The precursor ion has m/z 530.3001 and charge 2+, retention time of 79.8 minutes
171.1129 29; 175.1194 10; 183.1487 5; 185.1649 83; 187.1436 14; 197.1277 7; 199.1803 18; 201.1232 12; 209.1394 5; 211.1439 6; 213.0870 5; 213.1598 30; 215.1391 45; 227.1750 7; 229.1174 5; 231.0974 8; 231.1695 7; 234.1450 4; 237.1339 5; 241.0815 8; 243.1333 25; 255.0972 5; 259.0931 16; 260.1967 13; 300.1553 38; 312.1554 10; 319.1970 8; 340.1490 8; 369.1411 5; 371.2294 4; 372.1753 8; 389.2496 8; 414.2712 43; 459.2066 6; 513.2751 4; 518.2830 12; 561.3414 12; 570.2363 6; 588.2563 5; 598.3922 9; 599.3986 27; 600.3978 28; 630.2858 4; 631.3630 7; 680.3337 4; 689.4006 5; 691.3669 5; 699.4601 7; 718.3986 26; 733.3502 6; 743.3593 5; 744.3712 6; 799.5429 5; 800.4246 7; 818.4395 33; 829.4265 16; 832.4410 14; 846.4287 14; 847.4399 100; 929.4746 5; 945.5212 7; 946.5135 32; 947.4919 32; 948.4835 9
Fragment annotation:
  185.16 a2
  213.16 b2
  260.20 y2
  371.23 y3-H2O
  372.18 int(LEE)
  459.21 int(ESLE)
  518.28 y4
  631.36 y5
  718.40 y6
  829.43 y7-H2O
  847.44 y7
  929.47 y8-NH3
  946.51 y8
Candidates:
#1 IVESLEELK | confident
PTMs: none
Calculated monoisotopic mass: 1058.5859 Da
Matched intensity: 36%
Bond coverage: 6 of 8
Measured neutral mass: 1058.586 Da
Order taken from the database: L8-K9

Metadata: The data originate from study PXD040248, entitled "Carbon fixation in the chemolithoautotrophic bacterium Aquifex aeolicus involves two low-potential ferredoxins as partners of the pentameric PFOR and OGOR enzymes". organism=Aquifex aeolicus. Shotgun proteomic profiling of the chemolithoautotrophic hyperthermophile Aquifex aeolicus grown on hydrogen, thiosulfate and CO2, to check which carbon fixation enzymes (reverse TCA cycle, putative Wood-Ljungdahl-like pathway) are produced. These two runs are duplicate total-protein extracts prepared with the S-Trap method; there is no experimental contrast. The sample: strain: VF5; material: cells; medium: SME mineral medium with thiosulfate under H2/CO2; time: late exponential phase; extract: total protein extract (5% SDS), S-Trap digestion. Digestion enzyme: trypsin. Instrument = Q Exactive; fragmentation = HCD.